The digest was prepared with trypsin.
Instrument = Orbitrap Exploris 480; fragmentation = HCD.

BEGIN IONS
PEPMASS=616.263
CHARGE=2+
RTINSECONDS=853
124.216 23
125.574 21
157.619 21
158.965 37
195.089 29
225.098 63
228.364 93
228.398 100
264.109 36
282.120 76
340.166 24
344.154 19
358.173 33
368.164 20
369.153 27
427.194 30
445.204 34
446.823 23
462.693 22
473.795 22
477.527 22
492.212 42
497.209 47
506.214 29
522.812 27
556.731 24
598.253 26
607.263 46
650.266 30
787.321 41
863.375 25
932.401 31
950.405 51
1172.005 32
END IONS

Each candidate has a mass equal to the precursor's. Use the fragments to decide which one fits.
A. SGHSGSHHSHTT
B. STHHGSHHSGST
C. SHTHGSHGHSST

Choice A (SGHSGSHHSHTT). Matched b and y ions per candidate: 10 for A, 2 for B and 3 for C.

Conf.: 0.99
Peak annotations:
358.17: y3
445.20: y4
863.38: y8
950.41: y9
282.12: b3
369.15: b4
650.27: b7
787.32: b8
506.21: b10²⁺
556.73: b11²⁺
340.17: y3-H2O
427.19: y4-H2O
932.40: y9-H2O
264.11: b3-H2O
497.21: b10-H2O²⁺
607.26: p-H2O²⁺
195.09: int GH
225.10: int HS